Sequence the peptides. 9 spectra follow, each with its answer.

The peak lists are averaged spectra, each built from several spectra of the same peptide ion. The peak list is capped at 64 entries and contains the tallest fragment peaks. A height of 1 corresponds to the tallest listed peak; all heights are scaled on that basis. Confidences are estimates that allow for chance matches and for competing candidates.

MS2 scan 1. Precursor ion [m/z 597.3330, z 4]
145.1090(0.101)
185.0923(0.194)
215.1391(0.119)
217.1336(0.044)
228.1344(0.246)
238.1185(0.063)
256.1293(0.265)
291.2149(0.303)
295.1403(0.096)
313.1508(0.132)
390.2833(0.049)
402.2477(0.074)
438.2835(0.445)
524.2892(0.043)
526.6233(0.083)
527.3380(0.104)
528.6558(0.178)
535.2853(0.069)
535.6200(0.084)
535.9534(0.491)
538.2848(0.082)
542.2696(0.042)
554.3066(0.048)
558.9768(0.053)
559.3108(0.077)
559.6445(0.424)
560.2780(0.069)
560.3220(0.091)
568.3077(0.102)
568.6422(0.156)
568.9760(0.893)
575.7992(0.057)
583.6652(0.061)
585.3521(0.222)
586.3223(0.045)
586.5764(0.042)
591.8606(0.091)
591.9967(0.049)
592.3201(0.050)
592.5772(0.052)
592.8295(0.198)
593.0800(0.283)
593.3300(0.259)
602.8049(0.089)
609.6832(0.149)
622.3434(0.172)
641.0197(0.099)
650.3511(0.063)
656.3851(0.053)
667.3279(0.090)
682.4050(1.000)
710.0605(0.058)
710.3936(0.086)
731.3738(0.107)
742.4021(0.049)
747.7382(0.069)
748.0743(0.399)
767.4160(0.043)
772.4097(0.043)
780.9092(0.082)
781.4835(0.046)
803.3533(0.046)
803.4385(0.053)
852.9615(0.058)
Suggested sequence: [iTRAQ4plex]-NTAENEK[iTRAQ4plex]EEK[iTRAQ4plex]VPFFK[iTRAQ4plex]
Conf.: almost certain, 99%
Formula: C97[13C]12H172N24[15N]4O31; Protein: Multidrug resistance protein 1 (PF3D7_0523000, Q7K6A5)
Peak assignments:
y(1)	291.2149
y(2)	438.2835
y(3)	585.3521
y(4)	682.4050
y(6)(2+)	527.3380
y(7)(2+)	591.8606
y(8)(2+)	656.3851
y(9)(3+)	528.6558
y(11)(3+)	609.6832
y(14)(3+)	710.0605
b(4)	560.2780
b(7)(2+)	538.2848
b(8)(2+)	602.8049
b(9)(2+)	667.3279
b(10)(3+)	535.9534
b(11)(2+)	852.9615
b(11)(3+)	568.9760
b(13)(3+)	650.3511
b(4)-H2O	542.2696
prec-H2O(4+)	592.8295
prec-NH3(4+)	593.0800
int. FF	295.1403
int. EK[iTRAQ4plex]	402.2477
whole tag	145.1090
prec-NH3(4+) M+1	593.3300
y(14)(3+) M+1	710.3936

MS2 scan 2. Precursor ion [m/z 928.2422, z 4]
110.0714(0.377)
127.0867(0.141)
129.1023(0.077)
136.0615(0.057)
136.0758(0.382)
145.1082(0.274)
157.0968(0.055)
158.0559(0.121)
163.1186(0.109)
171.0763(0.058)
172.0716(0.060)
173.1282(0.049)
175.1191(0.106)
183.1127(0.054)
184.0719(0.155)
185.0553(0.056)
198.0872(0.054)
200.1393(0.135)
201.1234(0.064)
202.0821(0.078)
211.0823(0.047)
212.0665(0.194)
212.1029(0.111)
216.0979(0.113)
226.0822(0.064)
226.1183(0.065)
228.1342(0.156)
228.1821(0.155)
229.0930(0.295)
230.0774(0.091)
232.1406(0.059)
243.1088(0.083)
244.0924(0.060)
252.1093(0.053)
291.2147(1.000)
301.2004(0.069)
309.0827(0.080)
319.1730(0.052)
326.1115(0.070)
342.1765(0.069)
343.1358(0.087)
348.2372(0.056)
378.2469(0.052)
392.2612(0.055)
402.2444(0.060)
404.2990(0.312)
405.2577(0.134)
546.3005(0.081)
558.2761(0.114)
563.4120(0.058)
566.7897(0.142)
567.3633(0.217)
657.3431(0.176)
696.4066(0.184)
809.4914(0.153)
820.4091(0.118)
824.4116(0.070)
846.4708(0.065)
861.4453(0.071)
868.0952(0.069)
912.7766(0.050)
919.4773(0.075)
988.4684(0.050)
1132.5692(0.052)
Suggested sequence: [iTRAQ4plex]-SSINISDRNSLSK[iTRAQ4plex]PQNNNNNNTSLLEYIK[iTRAQ4plex]
Conf.: highly likely, 90%
Formula: C148[13C]9H261N46[15N]3O54
Peak assignments:
y(1)	291.2147
y(2)	404.2990
y(3)	567.3633
y(4)	696.4066
y(5)	809.4914
b(1)	232.1406
b(2)	319.1730
b(4)	546.3005
b(7)	861.4453
int. NNN	343.1358
immonium Y	136.0758
whole tag	145.1082

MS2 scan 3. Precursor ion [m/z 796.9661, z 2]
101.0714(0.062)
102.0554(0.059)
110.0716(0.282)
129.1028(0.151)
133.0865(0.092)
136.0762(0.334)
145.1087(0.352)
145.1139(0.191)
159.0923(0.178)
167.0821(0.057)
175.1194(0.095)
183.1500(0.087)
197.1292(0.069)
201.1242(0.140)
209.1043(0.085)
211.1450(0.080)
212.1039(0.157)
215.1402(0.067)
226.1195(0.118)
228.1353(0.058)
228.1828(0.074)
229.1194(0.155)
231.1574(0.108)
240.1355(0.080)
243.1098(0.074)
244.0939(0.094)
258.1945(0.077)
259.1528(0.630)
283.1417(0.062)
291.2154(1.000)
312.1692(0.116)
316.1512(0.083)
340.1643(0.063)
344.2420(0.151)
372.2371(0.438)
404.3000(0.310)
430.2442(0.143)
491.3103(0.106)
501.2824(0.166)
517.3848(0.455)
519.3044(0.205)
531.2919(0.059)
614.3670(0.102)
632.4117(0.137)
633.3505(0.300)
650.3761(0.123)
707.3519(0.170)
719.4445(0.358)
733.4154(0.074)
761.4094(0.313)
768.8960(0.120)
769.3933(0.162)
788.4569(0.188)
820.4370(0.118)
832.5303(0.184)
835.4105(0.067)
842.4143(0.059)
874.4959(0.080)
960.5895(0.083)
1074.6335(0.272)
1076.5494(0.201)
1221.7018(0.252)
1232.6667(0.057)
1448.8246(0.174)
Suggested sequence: [iTRAQ4plex]-NIFNQLSDLIK[iTRAQ4plex]
Conf.: almost certain, 99%
Formula: C67[13C]6H121N17[15N]2O20; Protein: Folate transporter 2 (PF3D7_1116500, Q8IIK1)
Peak assignments:
y(1)	291.2154
y(2)	404.3000
y(3)	517.3848
y(4)	632.4117
y(5)	719.4445
y(6)	832.5303
y(7)	960.5895
y(8)	1074.6335
y(9)	1221.7018
b(1)	259.1528
b(2)	372.2371
b(3)	519.3044
b(4)	633.3505
b(5)	761.4094
b(6)	874.4959
b(8)	1076.5494
a(1)	231.1574
a(2)	344.2420
a(3)	491.3103
a(5)	733.4154
prec-NH3(2+)	788.4569
int. LS	201.1242
int. DL	229.1194
int. NQ	243.1098
int. LSD	316.1512
immonium Q	101.0714
whole tag	145.1087

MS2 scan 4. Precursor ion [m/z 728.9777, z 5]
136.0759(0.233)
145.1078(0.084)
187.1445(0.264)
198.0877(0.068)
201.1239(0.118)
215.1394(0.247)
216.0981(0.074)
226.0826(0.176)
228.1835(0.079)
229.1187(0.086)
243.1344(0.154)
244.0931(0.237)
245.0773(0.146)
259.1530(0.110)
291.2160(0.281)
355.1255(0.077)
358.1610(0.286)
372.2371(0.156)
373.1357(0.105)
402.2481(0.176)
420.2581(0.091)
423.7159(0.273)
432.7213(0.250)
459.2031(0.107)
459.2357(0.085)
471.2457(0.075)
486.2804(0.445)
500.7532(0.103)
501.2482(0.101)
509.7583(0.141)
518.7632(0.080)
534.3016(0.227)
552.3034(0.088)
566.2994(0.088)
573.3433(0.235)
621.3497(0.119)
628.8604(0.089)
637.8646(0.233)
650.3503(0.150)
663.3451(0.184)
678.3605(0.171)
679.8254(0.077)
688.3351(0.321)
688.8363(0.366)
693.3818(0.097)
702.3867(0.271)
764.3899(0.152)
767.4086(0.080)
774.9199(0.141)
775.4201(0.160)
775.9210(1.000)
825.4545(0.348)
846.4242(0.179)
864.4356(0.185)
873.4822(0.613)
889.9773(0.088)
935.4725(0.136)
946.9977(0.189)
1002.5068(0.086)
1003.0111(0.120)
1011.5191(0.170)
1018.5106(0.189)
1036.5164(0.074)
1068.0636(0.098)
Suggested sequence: [iTRAQ4plex]-NINYNTATLEDIIENEVFEEK[iTRAQ4plex]PIENEK[iTRAQ4plex]
Conf.: almost certain, 99%
Formula: C152[13C]9H254N37[15N]3O55
Peak assignments:
y(1)	291.2160
y(2)	420.2581
y(3)	534.3016
y(4)	663.3451
y(6)	873.4822
y(7)(2+)	573.3433
y(8)(2+)	637.8646
y(9)(2+)	702.3867
y(10)(2+)	775.9210
y(11)(2+)	825.4545
y(12)(2+)	889.9773
y(13)(2+)	946.9977
y(14)(2+)	1011.5191
y(15)(2+)	1068.0636
b(1)	259.1530
b(2)	372.2371
b(3)	486.2804
b(6)	864.4356
b(7)	935.4725
b(8)	1036.5164
y(2)-H2O	402.2481
y(8)-H2O(2+)	628.8604
y(9)-H2O(2+)	693.3818
y(10)-NH3(2+)	767.4086
y(14)-H2O(2+)	1002.5068
y(14)-NH3(2+)	1003.0111
b(6)-H2O	846.4242
b(8)-H2O	1018.5106
int. TL-CO	187.1445
int. NT-H2O	198.0877
int. DI-CO	201.1239
int. TL	215.1394
int. NT	216.0981
int. EN-H2O	226.0826
int. DI	229.1187
int. LE	243.1344
int. EN	244.0931
int. ED	245.0773
int. ENE-H2O	355.1255
int. LED	358.1610
int. ENE	373.1357
int. TLED	459.2031
int. LEDI	471.2457
int. FEEK[iTRAQ4plex]	678.3605
immonium Y	136.0759
whole tag	145.1078

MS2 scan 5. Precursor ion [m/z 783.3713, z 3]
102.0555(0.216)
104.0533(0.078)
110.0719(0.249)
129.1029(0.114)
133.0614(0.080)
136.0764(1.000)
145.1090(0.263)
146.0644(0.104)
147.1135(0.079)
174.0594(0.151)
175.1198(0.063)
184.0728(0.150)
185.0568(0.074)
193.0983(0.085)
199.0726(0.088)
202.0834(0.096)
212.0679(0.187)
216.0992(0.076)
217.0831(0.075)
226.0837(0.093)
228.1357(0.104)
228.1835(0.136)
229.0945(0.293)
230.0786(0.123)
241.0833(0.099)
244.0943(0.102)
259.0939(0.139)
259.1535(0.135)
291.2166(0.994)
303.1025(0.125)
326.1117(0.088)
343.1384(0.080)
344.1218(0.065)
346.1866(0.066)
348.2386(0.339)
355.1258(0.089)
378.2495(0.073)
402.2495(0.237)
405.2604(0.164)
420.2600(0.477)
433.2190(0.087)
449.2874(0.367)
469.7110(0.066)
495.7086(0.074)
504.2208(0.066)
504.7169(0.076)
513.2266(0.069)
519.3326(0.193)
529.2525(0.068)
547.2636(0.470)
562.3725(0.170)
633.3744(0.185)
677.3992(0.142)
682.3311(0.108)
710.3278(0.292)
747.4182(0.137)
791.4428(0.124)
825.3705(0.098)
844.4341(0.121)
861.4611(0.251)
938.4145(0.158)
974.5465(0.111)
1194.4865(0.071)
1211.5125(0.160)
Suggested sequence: [iTRAQ4plex]-NSSNYNNSEGYINNNVEK[iTRAQ4plex]
Conf.: almost certain, 99%
Formula: C92[13C]6H150N28[15N]2O37
Peak assignments:
y(1)	291.2166
y(2)	420.2600
y(3)	519.3326
y(4)	633.3744
y(5)	747.4182
y(6)	861.4611
y(7)	974.5465
b(1)	259.1535
b(2)	346.1866
b(3)	433.2190
b(4)	547.2636
b(5)	710.3278
b(7)	938.4145
b(10)	1211.5125
y(2)-H2O	402.2495
y(6)-NH3	844.4341
b(4)-H2O	529.2525
b(10)-NH3	1194.4865
a(5)	682.3311
int. SN-H2O	184.0728
int. SE-H2O	199.0726
int. SN	202.0834
int. SE	217.0831
int. IN	228.1357
int. NN	229.0945
int. NNN	343.1384
immonium E	102.0555
immonium Y	136.0764
whole tag	145.1090

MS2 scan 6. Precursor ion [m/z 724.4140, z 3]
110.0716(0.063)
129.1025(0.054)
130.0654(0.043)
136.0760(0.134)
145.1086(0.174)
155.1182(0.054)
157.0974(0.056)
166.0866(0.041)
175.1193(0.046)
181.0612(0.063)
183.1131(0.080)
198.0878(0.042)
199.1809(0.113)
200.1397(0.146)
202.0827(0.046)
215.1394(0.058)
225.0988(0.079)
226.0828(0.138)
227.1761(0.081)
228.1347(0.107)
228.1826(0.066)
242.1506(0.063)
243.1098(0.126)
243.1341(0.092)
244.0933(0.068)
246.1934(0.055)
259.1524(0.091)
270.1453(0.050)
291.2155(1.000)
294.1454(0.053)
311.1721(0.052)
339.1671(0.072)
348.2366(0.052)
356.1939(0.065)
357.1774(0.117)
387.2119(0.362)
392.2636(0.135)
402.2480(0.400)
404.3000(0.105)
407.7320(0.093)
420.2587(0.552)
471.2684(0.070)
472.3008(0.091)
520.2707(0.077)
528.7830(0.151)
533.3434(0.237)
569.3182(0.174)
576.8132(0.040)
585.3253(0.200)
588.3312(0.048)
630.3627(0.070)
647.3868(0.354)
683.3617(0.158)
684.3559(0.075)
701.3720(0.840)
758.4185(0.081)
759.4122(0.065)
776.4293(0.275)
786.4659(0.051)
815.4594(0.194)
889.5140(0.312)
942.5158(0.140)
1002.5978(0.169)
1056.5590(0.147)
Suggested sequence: [iTRAQ4plex]-NQISNIQNIIIENIEK[iTRAQ4plex]
Conf.: almost certain, 99%
Formula: C89[13C]6H163N25[15N]2O30
Peak assignments:
y(1)	291.2155
y(2)	420.2587
y(3)	533.3434
y(4)	647.3868
y(5)	776.4293
y(6)	889.5140
y(7)	1002.5978
b(1)	259.1524
b(2)	387.2119
b(5)	701.3720
b(7)	942.5158
b(8)	1056.5590
y(2)-H2O	402.2480
y(4)-NH3	630.3627
y(5)-H2O	758.4185
b(4)-H2O	569.3182
b(5)-H2O	683.3617
a(3)	472.3008
int. II-CO	199.1809
int. NI-CO	200.1397
int. SN	202.0827
int. IE-CO	215.1394
int. EN-H2O	226.0828
int. II	227.1761
int. NI	228.1347
int. QI	242.1506
int. QN	243.1098
int. IE	243.1341
int. EN	244.0933
int. IEN-H2O	339.1671
int. NIQ	356.1939
int. IEN	357.1774
whole tag	145.1086
b(5)-H2O M+1	684.3559
y(5)-H2O M+1	759.4122

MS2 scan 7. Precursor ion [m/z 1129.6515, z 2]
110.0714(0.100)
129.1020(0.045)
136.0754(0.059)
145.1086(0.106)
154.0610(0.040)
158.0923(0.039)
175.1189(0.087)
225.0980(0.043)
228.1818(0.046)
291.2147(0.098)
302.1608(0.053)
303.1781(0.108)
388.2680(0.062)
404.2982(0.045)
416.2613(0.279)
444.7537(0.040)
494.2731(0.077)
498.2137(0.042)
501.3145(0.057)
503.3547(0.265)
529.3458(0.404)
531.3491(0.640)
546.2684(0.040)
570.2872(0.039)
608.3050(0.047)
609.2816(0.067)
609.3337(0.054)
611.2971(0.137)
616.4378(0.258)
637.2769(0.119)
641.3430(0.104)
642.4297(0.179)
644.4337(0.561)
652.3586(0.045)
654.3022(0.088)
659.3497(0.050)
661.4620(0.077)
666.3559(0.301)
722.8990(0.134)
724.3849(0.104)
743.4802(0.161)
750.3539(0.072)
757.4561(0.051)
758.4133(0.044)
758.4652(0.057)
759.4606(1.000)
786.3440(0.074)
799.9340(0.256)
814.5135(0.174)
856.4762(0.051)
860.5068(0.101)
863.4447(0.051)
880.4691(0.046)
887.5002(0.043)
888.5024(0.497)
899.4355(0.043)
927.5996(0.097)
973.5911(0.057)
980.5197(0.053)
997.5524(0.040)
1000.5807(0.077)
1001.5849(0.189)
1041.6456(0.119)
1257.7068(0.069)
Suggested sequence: [iTRAQ4plex]-NK[iTRAQ4plex]LDEISENLATIIIQR
Conf.: almost certain, 99%
Formula: C93[13C]6H172N26[15N]2O31; Protein: Protein SEY1 homolog (SEY1, Q8ILT5)
Peak assignments:
y(1)	175.1189
y(2)	303.1781
y(3)	416.2613
y(4)	529.3458
y(5)	642.4297
y(6)	743.4802
y(7)	814.5135
y(8)	927.5996
y(9)	1041.6456
y(11)	1257.7068
y(16)(2+)	1000.5807
b(2)	531.3491
b(3)	644.4337
b(4)	759.4606
b(5)	888.5024
b(6)	1001.5849
b(8)(2+)	609.3337
b(9)(2+)	666.3559
b(10)(2+)	722.8990
b(11)(2+)	758.4133
y(1)-NH3	158.0923
b(12)-H2O(2+)	799.9340
b(13)-H2O(2+)	856.4762
a(2)	503.3547
a(3)	616.4378
a(5)	860.5068
a(6)	973.5911
int. K[iTRAQ4plex]LD	501.3145
whole tag	145.1086

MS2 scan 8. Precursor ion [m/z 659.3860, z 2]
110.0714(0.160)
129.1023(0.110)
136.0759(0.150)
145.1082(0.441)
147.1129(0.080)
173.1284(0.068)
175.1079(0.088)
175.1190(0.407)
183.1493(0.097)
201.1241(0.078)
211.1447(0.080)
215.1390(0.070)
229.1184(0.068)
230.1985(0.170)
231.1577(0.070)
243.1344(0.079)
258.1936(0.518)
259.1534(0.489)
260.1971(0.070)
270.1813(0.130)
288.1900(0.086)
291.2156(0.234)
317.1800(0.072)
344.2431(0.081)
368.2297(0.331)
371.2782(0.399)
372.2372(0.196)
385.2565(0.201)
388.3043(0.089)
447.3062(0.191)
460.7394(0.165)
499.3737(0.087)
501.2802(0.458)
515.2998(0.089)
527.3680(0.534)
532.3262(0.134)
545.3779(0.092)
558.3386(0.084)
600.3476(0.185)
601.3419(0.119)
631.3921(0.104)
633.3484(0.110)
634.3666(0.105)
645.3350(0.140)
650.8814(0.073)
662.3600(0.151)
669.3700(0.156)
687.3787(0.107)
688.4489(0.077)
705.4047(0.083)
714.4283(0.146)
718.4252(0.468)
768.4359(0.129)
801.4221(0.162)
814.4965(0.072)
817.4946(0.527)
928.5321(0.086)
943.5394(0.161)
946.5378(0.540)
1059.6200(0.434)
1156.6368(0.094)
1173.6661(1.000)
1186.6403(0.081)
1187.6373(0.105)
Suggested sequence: [iTRAQ4plex]-NIEVSVFPIR
Conf.: almost certain, 99%
Formula: C58[13C]3H100N15[15N]O16
Peak assignments:
y(1)	175.1190
y(3)	385.2565
y(4)	532.3262
y(5)	631.3921
y(6)	718.4252
y(7)	817.4946
y(8)	946.5378
y(9)	1059.6200
b(1)	259.1534
b(2)	372.2372
b(3)	501.2802
b(4)	600.3476
b(5)	687.3787
y(3)-NH3	368.2297
y(4)-NH3	515.2998
y(8)-H2O	928.5321
b(5)-H2O	669.3700
b(6)-H2O	768.4359
a(1)	231.1577
a(2)	344.2431
int. PI-CO	183.1493
int. EV-CO	201.1241
int. PI	211.1447
int. IE-CO	215.1390
int. EV	229.1184
int. IE	243.1344
whole tag	145.1082
b(4) M+1	601.3419

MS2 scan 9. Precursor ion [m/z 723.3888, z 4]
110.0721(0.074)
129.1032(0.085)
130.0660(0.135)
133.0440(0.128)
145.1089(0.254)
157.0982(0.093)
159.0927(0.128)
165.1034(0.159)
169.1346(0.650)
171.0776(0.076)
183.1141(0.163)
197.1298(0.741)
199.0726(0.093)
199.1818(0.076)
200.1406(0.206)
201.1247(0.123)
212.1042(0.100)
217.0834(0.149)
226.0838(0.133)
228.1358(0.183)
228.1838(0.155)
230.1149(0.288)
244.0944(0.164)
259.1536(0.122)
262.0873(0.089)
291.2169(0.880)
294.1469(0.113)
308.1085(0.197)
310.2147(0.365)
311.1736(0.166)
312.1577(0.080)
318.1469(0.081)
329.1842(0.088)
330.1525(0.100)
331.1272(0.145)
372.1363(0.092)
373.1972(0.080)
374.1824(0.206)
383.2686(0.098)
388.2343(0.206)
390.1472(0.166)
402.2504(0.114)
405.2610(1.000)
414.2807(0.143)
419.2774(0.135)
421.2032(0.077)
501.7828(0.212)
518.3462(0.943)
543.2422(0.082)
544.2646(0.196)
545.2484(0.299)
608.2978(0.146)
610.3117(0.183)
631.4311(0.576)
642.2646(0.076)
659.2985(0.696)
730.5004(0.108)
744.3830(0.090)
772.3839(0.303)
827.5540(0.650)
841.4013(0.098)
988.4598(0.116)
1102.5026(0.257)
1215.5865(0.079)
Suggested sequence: [iTRAQ4plex]-NNGNNLSENIFC[Carbamidomethyl]TQVTLPVILNK[iTRAQ4plex]
Conf.: highly likely, 90%
Formula: C120[13C]6H208N34[15N]2O39S
Peak assignments:
y(1)	291.2169
y(2)	405.2610
y(3)	518.3462
y(4)	631.4311
y(5)	730.5004
y(6)	827.5540
y(6)(2+)	414.2807
b(1)	259.1536
b(2)	373.1972
b(4)	544.2646
y(2)-NH3	388.2343
b(7)-NH3	841.4013
int. LPV	310.2147
int. TQV-H2O	311.1736
int. TQV	329.1842
int. SEN	331.1272
int. C[Carbamidomethyl]TQ-H2O	372.1363
int. C[Carbamidomethyl]TQ	390.1472
immonium C(cam)	133.0440
whole tag	145.1089

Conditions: The sample originates from Plasmodium falciparum. Note that fragmentation was by HCD.